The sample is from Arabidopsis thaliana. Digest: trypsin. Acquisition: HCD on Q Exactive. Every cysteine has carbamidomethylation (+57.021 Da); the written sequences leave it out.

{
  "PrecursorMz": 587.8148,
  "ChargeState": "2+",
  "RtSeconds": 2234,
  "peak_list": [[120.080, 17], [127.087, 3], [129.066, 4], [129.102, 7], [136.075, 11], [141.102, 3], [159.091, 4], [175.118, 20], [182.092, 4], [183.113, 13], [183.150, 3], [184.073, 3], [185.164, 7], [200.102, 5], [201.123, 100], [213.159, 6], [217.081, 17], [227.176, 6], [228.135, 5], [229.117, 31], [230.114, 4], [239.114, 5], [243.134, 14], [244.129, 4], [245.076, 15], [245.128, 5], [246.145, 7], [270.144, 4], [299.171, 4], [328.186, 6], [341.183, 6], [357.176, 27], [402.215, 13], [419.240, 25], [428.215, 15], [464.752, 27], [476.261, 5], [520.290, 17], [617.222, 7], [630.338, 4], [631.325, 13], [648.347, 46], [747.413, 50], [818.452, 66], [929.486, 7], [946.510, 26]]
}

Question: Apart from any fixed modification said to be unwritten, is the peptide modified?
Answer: No, none to report.

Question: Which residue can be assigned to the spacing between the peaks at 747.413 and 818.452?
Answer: Subtraction gives 71.039, which matches the residue mass of alanine (A) (71.037).

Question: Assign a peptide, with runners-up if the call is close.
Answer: DLQAVQTPFR
Probability correct: 99%
Alternative assignments: n/a

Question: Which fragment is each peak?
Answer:
| m/z | ion |
|---|---|
| 201.12 | a2 |
| 818.45 | y7 |
| 747.41 | y6 |
| 648.35 | y5 |
| 229.12 | b2 |
| 464.75 | y8-H2O++ |
| 357.18 | b3 |
| 946.51 | y8 |
| 419.24 | y3 |
| 175.12 | y1 |
| 120.08 | imm F |
| 520.29 | y4 |
| 428.22 | b4 |
| 402.22 | y3-NH3 |
| 631.33 | y5-NH3 |
| 929.49 | y8-NH3 |
| 200.10 | internal QA |
| 228.14 | internal VQ |
| 245.13 | internal PF |
| 299.17 | internal QAV |
| 630.34 | y5-H2O |
| 230.11 | internal QT |

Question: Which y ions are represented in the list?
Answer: y1, y3, y4, y5, y6, y7 and y8.